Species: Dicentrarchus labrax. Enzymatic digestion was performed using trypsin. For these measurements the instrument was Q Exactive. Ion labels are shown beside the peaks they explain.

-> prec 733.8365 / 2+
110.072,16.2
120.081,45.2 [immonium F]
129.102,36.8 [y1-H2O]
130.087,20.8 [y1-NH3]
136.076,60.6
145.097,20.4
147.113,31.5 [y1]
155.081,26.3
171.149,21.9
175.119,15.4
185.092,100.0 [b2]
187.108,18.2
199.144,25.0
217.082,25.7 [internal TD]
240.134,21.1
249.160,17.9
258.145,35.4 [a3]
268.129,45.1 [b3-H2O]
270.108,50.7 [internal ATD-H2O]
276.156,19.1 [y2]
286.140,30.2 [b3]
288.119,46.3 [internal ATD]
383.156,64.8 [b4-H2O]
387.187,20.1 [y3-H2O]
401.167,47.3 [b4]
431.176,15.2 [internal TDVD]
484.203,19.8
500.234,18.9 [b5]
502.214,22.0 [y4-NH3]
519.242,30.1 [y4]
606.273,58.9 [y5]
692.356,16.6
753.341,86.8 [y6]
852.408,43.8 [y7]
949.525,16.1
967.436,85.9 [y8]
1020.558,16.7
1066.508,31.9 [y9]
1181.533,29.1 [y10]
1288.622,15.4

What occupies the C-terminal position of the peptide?
Lysine (K)

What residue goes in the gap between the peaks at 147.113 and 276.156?
The interval measures 129.043 and matches glutamate (E), residue mass 129.043.

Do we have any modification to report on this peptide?
Yes. To be listed: acetylation on the N-terminus.

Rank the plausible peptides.
(ac)-AATDVDVFSNEEK (prob. 0.99)

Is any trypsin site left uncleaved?
Missed sites: 0.

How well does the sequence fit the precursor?
The m/z should be 733.8359 in theory, so the error is +0.8 ppm.